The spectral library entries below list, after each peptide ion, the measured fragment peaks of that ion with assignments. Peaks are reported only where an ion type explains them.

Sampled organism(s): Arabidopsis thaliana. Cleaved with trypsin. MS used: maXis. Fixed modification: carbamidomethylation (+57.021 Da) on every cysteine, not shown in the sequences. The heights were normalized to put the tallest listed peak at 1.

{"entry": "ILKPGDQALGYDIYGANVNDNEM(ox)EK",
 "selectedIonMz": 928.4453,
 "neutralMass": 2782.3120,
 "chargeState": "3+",
 "mz_array": [242.186,336.120,355.270,406.171,423.191,449.203,469.203,552.233,554.732,582.285,618.761,636.334,666.276,683.869,691.780,692.877,700.293,752.427,781.303,823.465,831.345,838.439,878.321,895.345,895.458,922.771,936.552,944.992,993.574,994.414,1044.460,1091.432,1108.457,1156.634,1172.518,1179.496,1206.522,1215.027,1219.489,1236.516,1271.661,1279.079,1382.552,1384.746,1399.578,1547.805,1604.831,1627.676,1675.870],
 "intensity_array": [0.066,0.041,0.054,0.047,0.095,0.067,0.053,0.065,0.060,0.112,0.092,0.303,0.117,0.030,0.089,0.077,0.267,0.045,0.161,0.121,0.125,0.055,0.066,1.000,0.157,0.148,0.153,0.191,0.039,0.341,0.043,0.060,0.542,0.083,0.105,0.206,0.053,0.142,0.119,0.715,0.339,0.073,0.079,0.293,0.377,0.164,0.033,0.034,0.051],
 "ion": ["internal-LK","internal-GYD","b3","internal-YGAN","y3","internal-LGYD","internal-PGDQA","y4","y9 2+","internal-PGDQAL","y11 2+","b12 2+","y5","b13-H2O 2+","y12-NH3 2+","b13 2+","y12 2+","b7","y6","b8","y7-CH4SO","b16 2+","y7-NH3","y7","b17 2+","precursor-NH3 3+","b9","b18 2+","b10","y8","y9-CH4SO","y9-NH3","y9","b11","y11-CH4SO","y10","y22-NH3 2+","y22 2+","y11-NH3","y11","b12","y23 2+","y12-NH3","b13","y12","b14","b15","y14","b16"]}
Conf.: 99%